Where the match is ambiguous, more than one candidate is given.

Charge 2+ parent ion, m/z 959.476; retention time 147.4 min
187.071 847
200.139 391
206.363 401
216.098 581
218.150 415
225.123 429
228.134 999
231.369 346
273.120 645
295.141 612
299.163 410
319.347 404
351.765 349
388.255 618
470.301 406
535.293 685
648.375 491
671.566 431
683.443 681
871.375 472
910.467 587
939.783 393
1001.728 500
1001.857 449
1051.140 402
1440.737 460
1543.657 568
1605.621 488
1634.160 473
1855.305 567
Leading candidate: GELNEEQELEVLM(+15.99)GLAK
ID confidence: 90%
Modified residues: oxidation on M13
Molecular formula: C81H136N20O31S
Intensity explained: 27%
Bonds covered: 5 of 16
Protein: GatB/Yqey family protein (CT0607, Q8KES5)
Observed mass: 1916.937 Da
Labelled peaks: 187.071 b2, 535.293 y5, 683.443 y7-CH4SO, 388.255 y4, 648.375 y6, 218.150 y2, 200.139 y2-H2O

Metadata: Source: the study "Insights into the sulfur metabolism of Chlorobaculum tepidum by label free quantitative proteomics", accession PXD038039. Taxon: Chlorobaculum tepidum TLS. Conditions of this sample: material: whole cell lysate; time: 20 hours post incubation. The peptides come from proteins digested with trypsin. Acquired with HCD fragmentation.